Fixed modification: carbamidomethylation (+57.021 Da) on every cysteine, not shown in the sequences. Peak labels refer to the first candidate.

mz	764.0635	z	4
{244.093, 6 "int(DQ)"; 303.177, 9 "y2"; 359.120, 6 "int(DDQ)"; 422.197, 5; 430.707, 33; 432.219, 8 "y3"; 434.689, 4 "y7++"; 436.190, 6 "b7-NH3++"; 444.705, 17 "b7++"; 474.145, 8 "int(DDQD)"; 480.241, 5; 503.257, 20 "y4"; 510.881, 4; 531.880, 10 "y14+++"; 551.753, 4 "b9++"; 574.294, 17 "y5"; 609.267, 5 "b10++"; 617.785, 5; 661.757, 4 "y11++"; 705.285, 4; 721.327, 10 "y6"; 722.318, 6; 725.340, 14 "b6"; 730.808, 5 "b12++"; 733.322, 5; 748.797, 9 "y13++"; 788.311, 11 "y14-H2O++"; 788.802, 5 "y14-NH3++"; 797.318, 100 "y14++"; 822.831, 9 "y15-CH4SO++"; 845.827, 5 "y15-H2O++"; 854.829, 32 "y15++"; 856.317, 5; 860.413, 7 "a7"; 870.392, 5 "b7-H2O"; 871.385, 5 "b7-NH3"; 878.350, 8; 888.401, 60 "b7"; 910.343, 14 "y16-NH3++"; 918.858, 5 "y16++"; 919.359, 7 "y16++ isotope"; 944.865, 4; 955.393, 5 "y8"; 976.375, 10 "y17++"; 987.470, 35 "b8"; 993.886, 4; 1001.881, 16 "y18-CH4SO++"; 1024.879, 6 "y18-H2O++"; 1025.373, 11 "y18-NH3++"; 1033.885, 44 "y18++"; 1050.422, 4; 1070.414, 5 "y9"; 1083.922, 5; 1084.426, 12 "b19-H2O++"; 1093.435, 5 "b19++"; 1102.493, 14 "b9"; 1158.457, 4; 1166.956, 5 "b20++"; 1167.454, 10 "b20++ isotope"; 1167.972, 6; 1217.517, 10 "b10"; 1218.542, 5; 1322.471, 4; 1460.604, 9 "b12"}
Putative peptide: VTIHCNYVDDQDPSSHDDSM(ox)M(ox)AAEQR
P(correct): 99%
Runners-up: nothing close
Formula: C121H185N37O50S3; Monoisotopic mass: 3052.2233 Da; Share of listed intensity explained: 84%; Backbone bonds with an ion: 17 of 25; Source protein: Crotonyl-CoA reductase (ccr, A0A0D8FTF6); Location: 142-167; Order taken from the database: V1-N6, H16-D17, Q25-R26

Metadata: The origin of the sample is Ferrimicrobium acidiphilum DSM 19497. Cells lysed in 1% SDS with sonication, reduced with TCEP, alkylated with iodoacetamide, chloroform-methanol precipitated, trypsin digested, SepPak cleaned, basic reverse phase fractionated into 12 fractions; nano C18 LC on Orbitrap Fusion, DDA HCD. Sample conditions: strain: DSM 19497; material: cells. The proteins underwent trypsin digestion. Instrument and fragmentation method: Orbitrap Fusion, HCD.